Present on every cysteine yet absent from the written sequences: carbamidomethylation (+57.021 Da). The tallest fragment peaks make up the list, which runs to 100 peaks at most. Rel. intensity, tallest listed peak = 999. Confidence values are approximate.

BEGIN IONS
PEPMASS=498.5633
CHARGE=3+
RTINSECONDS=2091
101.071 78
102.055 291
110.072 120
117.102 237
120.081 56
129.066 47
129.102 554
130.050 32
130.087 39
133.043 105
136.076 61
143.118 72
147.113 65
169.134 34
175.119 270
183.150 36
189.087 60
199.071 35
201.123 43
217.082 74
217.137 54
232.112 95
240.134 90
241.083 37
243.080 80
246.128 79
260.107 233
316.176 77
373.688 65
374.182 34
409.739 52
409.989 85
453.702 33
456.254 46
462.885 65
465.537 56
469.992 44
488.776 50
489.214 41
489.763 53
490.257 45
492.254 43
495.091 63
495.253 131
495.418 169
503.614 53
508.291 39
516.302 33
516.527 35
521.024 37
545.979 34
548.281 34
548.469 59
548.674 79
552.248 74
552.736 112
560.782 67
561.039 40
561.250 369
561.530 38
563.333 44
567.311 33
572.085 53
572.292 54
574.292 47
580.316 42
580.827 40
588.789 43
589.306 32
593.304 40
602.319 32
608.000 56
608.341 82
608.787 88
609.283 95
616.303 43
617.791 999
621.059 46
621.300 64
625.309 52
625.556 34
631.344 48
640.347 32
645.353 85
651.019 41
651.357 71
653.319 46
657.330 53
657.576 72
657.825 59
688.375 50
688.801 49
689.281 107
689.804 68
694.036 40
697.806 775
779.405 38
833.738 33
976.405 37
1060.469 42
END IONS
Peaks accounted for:
175.119 → y1 +R
631.344 → y4 +RYH
316.176 → y4 2+
373.688 → y5 2+ +D
453.702 → y6 2+ +C
561.250 → y8 2+ +QS
617.791 → y9 2+ +L
697.806 → y10 2+ +C
465.537 → y10 3+
260.107 → b2 +VC
976.405 → y7-NH3
552.248 → y8-H2O 2+
552.736 → y8-NH3 2+
608.787 → y9-H2O 2+
609.283 → y9-NH3 2+
688.801 → y10-H2O 2+
232.112 → a2
489.214 → int CLQS
101.071 → imm(Q)
110.072 → imm(H)
133.043 → imm(C(cam))
136.076 → imm(Y)
Sequences that fit:
1) VCLQSCDRYHR (0.99)
Calculated mass: 1492.6664 Da
Explained intensity: 43%
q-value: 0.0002
Precursor neutral mass: 1492.668 Da
Residues the ladder does not order: Q4-S5, R8-H10

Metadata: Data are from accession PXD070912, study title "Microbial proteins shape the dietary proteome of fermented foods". The sample: material: tempeh; extract: SDS lysate, S-Trap tryptic peptides. For digestion, trypsin was used. The fragmentation method was HCD, and the measurements were made on Orbitrap Exploris 480.